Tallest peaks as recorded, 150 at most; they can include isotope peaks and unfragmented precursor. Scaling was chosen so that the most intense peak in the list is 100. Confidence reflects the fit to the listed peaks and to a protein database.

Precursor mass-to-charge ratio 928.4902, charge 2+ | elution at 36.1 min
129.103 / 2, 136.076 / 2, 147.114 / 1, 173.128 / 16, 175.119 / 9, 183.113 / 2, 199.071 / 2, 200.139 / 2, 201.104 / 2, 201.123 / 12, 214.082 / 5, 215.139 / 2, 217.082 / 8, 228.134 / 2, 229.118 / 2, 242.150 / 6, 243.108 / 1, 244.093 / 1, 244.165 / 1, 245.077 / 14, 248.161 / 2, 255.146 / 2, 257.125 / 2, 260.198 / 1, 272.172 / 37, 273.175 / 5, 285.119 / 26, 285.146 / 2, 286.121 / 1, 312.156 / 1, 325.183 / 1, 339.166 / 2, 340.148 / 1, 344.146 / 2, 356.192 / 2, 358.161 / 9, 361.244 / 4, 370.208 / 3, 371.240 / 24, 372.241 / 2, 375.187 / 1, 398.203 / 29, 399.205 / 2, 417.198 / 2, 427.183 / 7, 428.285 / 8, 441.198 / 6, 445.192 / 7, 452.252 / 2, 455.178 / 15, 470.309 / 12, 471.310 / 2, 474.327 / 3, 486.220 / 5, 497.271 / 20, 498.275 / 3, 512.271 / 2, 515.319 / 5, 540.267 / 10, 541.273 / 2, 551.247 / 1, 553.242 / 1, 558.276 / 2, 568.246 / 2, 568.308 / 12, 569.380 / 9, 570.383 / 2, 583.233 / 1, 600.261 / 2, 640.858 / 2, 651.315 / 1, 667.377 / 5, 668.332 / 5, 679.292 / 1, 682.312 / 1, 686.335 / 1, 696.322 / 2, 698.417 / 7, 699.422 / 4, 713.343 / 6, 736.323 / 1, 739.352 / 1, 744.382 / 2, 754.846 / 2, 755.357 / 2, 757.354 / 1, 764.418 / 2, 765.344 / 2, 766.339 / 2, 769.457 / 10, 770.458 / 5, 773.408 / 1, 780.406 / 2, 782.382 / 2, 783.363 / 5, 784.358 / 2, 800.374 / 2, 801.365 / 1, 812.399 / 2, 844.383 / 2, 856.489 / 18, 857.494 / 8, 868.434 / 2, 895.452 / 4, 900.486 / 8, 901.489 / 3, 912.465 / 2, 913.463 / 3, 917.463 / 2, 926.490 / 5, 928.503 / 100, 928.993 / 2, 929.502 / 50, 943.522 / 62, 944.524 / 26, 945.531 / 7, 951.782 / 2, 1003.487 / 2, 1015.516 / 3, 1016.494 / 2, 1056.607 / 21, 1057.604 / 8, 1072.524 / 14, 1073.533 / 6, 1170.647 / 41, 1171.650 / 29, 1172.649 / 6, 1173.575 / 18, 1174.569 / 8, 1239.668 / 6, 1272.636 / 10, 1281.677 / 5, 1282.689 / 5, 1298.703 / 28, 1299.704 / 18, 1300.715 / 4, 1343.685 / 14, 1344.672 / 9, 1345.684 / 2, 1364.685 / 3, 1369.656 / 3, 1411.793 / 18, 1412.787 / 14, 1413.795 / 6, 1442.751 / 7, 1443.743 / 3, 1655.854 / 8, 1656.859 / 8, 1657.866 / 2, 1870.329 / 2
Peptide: TVN[Deamidated]ELQNLSSAEVVVPR
Estimated confidence: 0.99
Also possible: none close
Modified residues: deamidation on N3
Chemical formula: C79H134N22O29
Monoisotopic mass: 1854.9687 Da
Protein: Insulin-like growth factor 2 mRNA-binding protein 3 (IGF2BP3, O00425)
Protein positions: 509-525
Protein's organism: Homo sapiens
Measured neutral mass: 1854.966 Da
Matched peaks:
m/z 175.119: y1
m/z 272.172: y2
m/z 371.240: y3
m/z 470.309: y4
m/z 569.380: y5
m/z 698.417: y6
m/z 769.457: y7
m/z 856.489: y8
m/z 943.522: y9
m/z 1056.607: y10
m/z 1170.647: y11
m/z 1298.703: y12
m/z 1411.793: y13
m/z 1655.854: y15
m/z 201.123: b2
m/z 445.192: b4
m/z 558.276: b5
m/z 686.335: b6
m/z 800.374: b7
m/z 913.463: b8
m/z 255.146: y2-NH3
m/z 926.490: y9-NH3
m/z 1281.677: y12-NH3
m/z 183.113: b2-H2O
m/z 427.183: b4-H2O
m/z 540.267: b5-H2O
m/z 895.452: b8-H2O
m/z 1369.656: b13-NH3
m/z 173.128: a2
m/z 417.198: a4
m/z 200.139: internal NL-CO
m/z 217.082: internal N[Deamidated]E-CO
m/z 228.134: internal NL
m/z 229.118: internal EV
m/z 242.150: internal LQ
m/z 243.108: internal QN
m/z 245.077: internal N[Deamidated]E
m/z 340.148: internal N[Deamidated]EL-H2O
m/z 344.146: internal VN[Deamidated]E
m/z 356.192: internal LQN
m/z 358.161: internal N[Deamidated]EL
m/z 486.220: internal N[Deamidated]ELQ
m/z 273.175: y2 iso1
m/z 372.241: y3 iso1
m/z 471.310: y4 iso1
m/z 541.273: b5-H2O iso1
m/z 570.383: y5 iso1
m/z 699.422: y6 iso1
m/z 770.458: y7 iso1
m/z 857.494: y8 iso1
m/z 944.524: y9 iso1
m/z 945.531: y9 iso2
m/z 1057.604: y10 iso1
m/z 1171.650: y11 iso1
m/z 1172.649: y11 iso2
m/z 1282.689: y12-NH3 iso1
m/z 1299.704: y12 iso1
m/z 1300.715: y12 iso2
m/z 1412.787: y13 iso1
m/z 1413.795: y13 iso2
m/z 1656.859: y15 iso1
m/z 1657.866: y15 iso2

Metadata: Organism of origin: Homo sapiens. Note that fragmentation was by HCD.